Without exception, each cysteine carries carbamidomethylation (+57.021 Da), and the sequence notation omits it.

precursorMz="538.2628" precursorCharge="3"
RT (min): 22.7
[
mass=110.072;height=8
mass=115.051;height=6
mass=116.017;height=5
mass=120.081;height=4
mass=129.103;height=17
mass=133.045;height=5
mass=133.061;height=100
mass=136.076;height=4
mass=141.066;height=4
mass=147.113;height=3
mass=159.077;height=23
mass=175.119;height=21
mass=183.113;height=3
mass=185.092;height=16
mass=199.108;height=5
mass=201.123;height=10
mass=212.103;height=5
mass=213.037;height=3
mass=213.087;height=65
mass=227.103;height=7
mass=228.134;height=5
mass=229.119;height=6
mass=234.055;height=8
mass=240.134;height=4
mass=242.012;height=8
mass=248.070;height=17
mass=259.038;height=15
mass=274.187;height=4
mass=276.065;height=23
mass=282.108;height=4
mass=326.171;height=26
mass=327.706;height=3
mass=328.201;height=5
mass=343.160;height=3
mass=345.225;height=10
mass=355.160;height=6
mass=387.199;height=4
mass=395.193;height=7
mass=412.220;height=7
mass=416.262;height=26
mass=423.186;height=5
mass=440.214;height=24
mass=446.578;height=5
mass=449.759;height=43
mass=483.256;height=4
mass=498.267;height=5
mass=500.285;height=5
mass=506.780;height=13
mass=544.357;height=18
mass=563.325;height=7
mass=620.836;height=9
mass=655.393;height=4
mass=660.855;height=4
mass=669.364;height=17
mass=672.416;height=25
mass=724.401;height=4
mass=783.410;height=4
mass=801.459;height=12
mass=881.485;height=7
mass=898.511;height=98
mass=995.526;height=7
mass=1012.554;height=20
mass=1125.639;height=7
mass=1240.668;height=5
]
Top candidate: DCPDLNPEQKAAVR, 99%
PTMs: only the fixed ones
Formula: C66H109N21O24S
Monoisotopic mass: 1611.7675 Da
Precursor error: -0.6 ppm
Backbone bonds with an ion: 12 of 13
Measured neutral mass: 1611.767 Da
Order taken from the database: D1-C2
Ion assignments:
[
mass=110.072;height=8 <?>
mass=115.051;height=6 <?>
mass=116.017;height=5 <?>
mass=120.081;height=4 <?>
mass=129.103;height=17 <?>
mass=133.045;height=5 <imm. C(cam)>
mass=133.061;height=100 <?>
mass=136.076;height=4 <?>
mass=141.066;height=4 <?>
mass=147.113;height=3 <?>
mass=159.077;height=23 <?>
mass=175.119;height=21 <y1>
mass=183.113;height=3 <?>
mass=185.092;height=16 <internal PD-CO>
mass=199.108;height=5 <internal PE-CO>
mass=201.123;height=10 <internal DL-CO>
mass=212.103;height=5 <internal NP>
mass=213.037;height=3 <?>
mass=213.087;height=65 <internal PD>
mass=227.103;height=7 <internal PE>
mass=228.134;height=5 <internal LN>
mass=229.119;height=6 <internal DL>
mass=234.055;height=8 <?>
mass=240.134;height=4 <?>
mass=242.012;height=8 <?>
mass=248.070;height=17 <a2>
mass=259.038;height=15 <?>
mass=274.187;height=4 <y2>
mass=276.065;height=23 <b2>
mass=282.108;height=4 <?>
mass=326.171;height=26 <internal PDL>
mass=327.706;height=3 <?>
mass=328.201;height=5 <y3-NH3>
mass=343.160;height=3 <internal DLN>
mass=345.225;height=10 <y3>
mass=355.160;height=6 <internal PEQ>
mass=387.199;height=4 <?>
mass=395.193;height=7 <?>
mass=412.220;height=7 <?>
mass=416.262;height=26 <y4>
mass=423.186;height=5 <?>
mass=440.214;height=24 <internal PDLN>
mass=446.578;height=5 <y12(3+)>
mass=449.759;height=43 <y8(2+)>
mass=483.256;height=4 <internal PEQK>
mass=498.267;height=5 <y9-NH3(2+)>
mass=500.285;height=5 <?>
mass=506.780;height=13 <y9(2+)>
mass=544.357;height=18 <y5>
mass=563.325;height=7 <y10(2+)>
mass=620.836;height=9 <y11(2+)>
mass=655.393;height=4 <y6-NH3>
mass=660.855;height=4 <y12-NH3(2+)>
mass=669.364;height=17 <y12(2+)>
mass=672.416;height=25 <y6>
mass=724.401;height=4 <?>
mass=783.410;height=4 <?>
mass=801.459;height=12 <y7>
mass=881.485;height=7 <y8-NH3>
mass=898.511;height=98 <y8>
mass=995.526;height=7 <y9-NH3>
mass=1012.554;height=20 <y9>
mass=1125.639;height=7 <y10>
mass=1240.668;height=5 <y11>
]

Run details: Fragmentation method: HCD. Source: synthetic peptides.